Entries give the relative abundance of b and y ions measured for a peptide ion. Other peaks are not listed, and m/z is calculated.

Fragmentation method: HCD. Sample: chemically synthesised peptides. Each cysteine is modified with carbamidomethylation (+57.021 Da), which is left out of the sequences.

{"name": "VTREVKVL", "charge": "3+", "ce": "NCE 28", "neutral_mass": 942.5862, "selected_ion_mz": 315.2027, "productMz": [132.102, 231.170, 357.224, 359.265, 372.242, 406.753, 422.766, 486.267, 713.430], "height": [30, 40, 100, 6, 10, 8, 80, 64, 36], "ion": ["y1", "y2", "b3", "y3", "y6(2+)", "b7(2+)", "y7(2+)", "b4", "b6"]}

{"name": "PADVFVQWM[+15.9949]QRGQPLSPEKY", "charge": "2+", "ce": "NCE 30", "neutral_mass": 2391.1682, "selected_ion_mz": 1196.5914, "productMz": [169.097, 284.124, 310.176, 383.193, 439.219, 530.261, 536.271, 623.304, 629.329, 716.346, 725.361, 757.388, 780.375, 833.440, 882.430, 928.959, 943.467, 1018.520, 1055.033, 1106.054, 1174.621, 1302.680, 1374.662, 1449.715, 1559.742, 1635.795, 1763.853, 1769.879, 1856.911], "height": [4, 52, 43, 37, 4, 44, 100, 52, 22, 4, 4, 15, 6, 69, 4, 4, 7, 6, 13, 4, 9, 7, 4, 9, 22, 7, 4, 6, 7], "ion": ["b2", "b3", "y2", "b4", "y3", "b5", "y4", "y5", "b6", "b12(2+)", "y12(2+)", "b7", "b13(2+)", "y7", "y14(2+)", "b16(2+)", "b8", "y9", "y17(2+)", "b19(2+)", "y10", "y11", "b11", "y12", "b13", "y13", "y14", "b15", "b16"]}

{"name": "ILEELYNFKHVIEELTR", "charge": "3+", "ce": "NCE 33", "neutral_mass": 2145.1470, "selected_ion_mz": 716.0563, "productMz": [175.119, 227.175, 276.167, 356.218, 389.251, 485.261, 498.777, 518.293, 562.825, 598.345, 636.359, 647.336, 693.380, 693.874, 760.420, 761.408, 774.912, 831.454, 859.488, 895.975, 960.497, 996.547, 1017.039, 1124.642, 1271.711, 1385.754, 1386.742, 1548.817], "height": [13, 63, 14, 14, 14, 18, 13, 19, 9, 3, 9, 31, 21, 26, 67, 25, 51, 34, 52, 42, 91, 100, 45, 32, 14, 17, 13, 6], "ion": ["y1", "b2", "y2", "b3", "y3", "b4", "y8(2+)", "y4", "y9(2+)", "b5", "y10(2+)", "y5", "y11(2+)", "b11(2+)", "y6", "b6", "y12(2+)", "y13(2+)", "y7", "y14(2+)", "y15(2+)", "y8", "y16(2+)", "y9", "y10", "y11", "b11", "y12"]}

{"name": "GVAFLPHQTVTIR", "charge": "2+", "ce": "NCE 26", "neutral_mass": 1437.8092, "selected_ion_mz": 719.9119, "productMz": [157.097, 175.119, 228.134, 375.203, 389.251, 427.746, 476.272, 488.287, 488.319, 532.814, 589.367, 606.348, 641.867, 717.425, 722.398, 850.457, 854.484, 951.537, 1050.573, 1064.621, 1211.690, 1264.705, 1282.727], "height": [4, 4, 17, 23, 4, 7, 43, 16, 1, 11, 4, 12, 16, 7, 2, 2, 5, 100, 1, 11, 3, 1, 2], "ion": ["b2", "y1", "b3", "b4", "y3", "y7(2+)", "y8(2+)", "b5", "y4", "y9(2+)", "y5", "y10(2+)", "y11(2+)", "y6", "b7", "b8", "y7", "y8", "b10", "y9", "y10", "b12", "y11"]}

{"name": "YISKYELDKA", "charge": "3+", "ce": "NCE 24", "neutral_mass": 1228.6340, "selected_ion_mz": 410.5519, "productMz": [218.150, 277.155, 333.177, 433.735, 446.261, 477.251, 533.793, 575.304, 738.367, 953.494], "height": [5, 7, 4, 6, 5, 100, 35, 4, 12, 2], "ion": ["y2", "b2", "y3", "y7(2+)", "y4", "y8(2+)", "y9(2+)", "y5", "y6", "y8"]}

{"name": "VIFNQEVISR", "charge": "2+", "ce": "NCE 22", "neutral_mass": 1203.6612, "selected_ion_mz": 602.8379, "productMz": [175.119, 213.160, 262.151, 360.228, 366.206, 375.235, 423.227, 474.303, 496.762, 553.304, 731.405, 830.441, 845.448, 943.525, 992.516, 1105.600], "height": [4, 39, 12, 7, 1, 13, 2, 8, 58, 11, 19, 4, 31, 4, 100, 3], "ion": ["y1", "b2", "y2", "b3", "y6(2+)", "y3", "y7(2+)", "y4", "y8(2+)", "y9(2+)", "y6", "b7", "y7", "b8", "y8", "y9"]}

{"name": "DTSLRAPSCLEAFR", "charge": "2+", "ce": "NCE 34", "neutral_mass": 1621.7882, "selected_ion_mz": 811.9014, "productMz": [175.119, 217.082, 304.114, 322.187, 393.224, 417.198, 522.267, 573.299, 615.793, 644.336, 660.348, 703.864, 754.388, 795.382, 882.414, 979.467, 988.452, 1050.504, 1230.578, 1301.615], "height": [51, 8, 4, 4, 17, 3, 3, 11, 3, 6, 5, 5, 100, 4, 3, 24, 4, 22, 6, 4], "ion": ["y1", "b2", "b3", "y2", "y3", "b4", "y4", "b5", "b11(2+)", "b6", "y11(2+)", "y12(2+)", "y13(2+)", "y6", "y7", "y8", "b9", "y9", "b11", "b12"]}

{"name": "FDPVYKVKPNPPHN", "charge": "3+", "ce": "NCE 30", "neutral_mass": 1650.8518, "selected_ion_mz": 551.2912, "productMz": [133.061, 263.103, 270.120, 338.164, 367.172, 402.212, 451.746, 515.793, 597.325, 646.859, 675.321, 695.385, 752.899, 760.406, 803.416, 902.484, 1193.643], "height": [19, 36, 6, 11, 6, 3, 6, 17, 81, 19, 22, 100, 11, 3, 11, 11, 3], "ion": ["y1", "b2", "y2", "y6(2+)", "y3", "y7(2+)", "y8(2+)", "y9(2+)", "y10(2+)", "y11(2+)", "y6", "y12(2+)", "y13(2+)", "b13(2+)", "y7", "y8", "y10"]}

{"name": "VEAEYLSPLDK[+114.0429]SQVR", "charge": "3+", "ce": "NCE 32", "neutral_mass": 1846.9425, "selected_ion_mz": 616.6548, "productMz": [175.119, 229.118, 274.187, 300.155, 402.246, 429.198, 480.267, 489.278, 528.793, 572.309, 628.852, 710.383, 731.416, 774.904, 810.423, 846.443, 959.527, 1056.580, 1143.612, 1256.696, 1419.759], "height": [8, 48, 3, 9, 4, 3, 3, 20, 74, 26, 3, 5, 20, 3, 2, 31, 14, 100, 62, 15, 3], "ion": ["y1", "b2", "y2", "b3", "y3", "b4", "y7(2+)", "y4", "y8(2+)", "y9(2+)", "y10(2+)", "y11(2+)", "y5", "y12(2+)", "y13(2+)", "y6", "y7", "y8", "y9", "y10", "y11"]}

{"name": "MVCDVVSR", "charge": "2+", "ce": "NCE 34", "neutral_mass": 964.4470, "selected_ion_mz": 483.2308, "productMz": [175.119, 231.116, 262.151, 361.219, 368.176, 391.147, 460.288, 506.174, 575.315, 735.345, 834.414], "height": [11, 14, 11, 15, 5, 2, 41, 1, 31, 100, 17], "ion": ["y1", "b2", "y2", "y3", "y6(2+)", "b3", "y4", "b4", "y5", "y6", "y7"]}

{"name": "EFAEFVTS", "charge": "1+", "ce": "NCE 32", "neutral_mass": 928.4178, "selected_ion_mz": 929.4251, "productMz": [207.098, 277.118, 348.155, 477.198, 624.266], "height": [14, 71, 100, 44, 22], "ion": ["y2", "b2", "b3", "b4", "b5"]}

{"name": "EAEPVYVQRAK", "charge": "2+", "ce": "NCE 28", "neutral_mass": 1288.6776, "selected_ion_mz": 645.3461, "productMz": [147.113, 201.087, 218.150, 330.130, 374.251, 382.724, 480.785, 502.310, 526.251, 545.306, 580.825, 601.378, 764.441, 788.383, 863.510, 960.562, 1089.605], "height": [12, 12, 5, 11, 5, 3, 100, 10, 4, 12, 7, 17, 29, 9, 8, 56, 5], "ion": ["y1", "b2", "y2", "b3", "y3", "y6(2+)", "y8(2+)", "y4", "b5", "y9(2+)", "y10(2+)", "y5", "y6", "b7", "y7", "y8", "y9"]}

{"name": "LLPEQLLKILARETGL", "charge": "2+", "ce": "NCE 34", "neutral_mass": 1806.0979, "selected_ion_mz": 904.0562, "productMz": [132.102, 189.123, 227.175, 453.271, 500.811, 557.353, 575.315, 581.329, 613.895, 646.352, 677.924, 694.413, 742.446, 759.436, 790.972, 807.497, 847.514, 872.520, 935.592, 1000.615, 1048.677, 1113.699, 1226.783, 1354.842, 1483.884, 1580.937], "height": [1, 2, 16, 1, 2, 1, 12, 26, 1, 30, 10, 9, 9, 56, 100, 2, 10, 64, 5, 78, 2, 59, 30, 15, 9, 28], "ion": ["y1", "y2", "b2", "b4", "y9(2+)", "y10(2+)", "y5", "b5", "y11(2+)", "y6", "y12(2+)", "b6", "y13(2+)", "y7", "y14(2+)", "b7", "y15(2+)", "y8", "b8", "y9", "b9", "y10", "y11", "y12", "y13", "y14"]}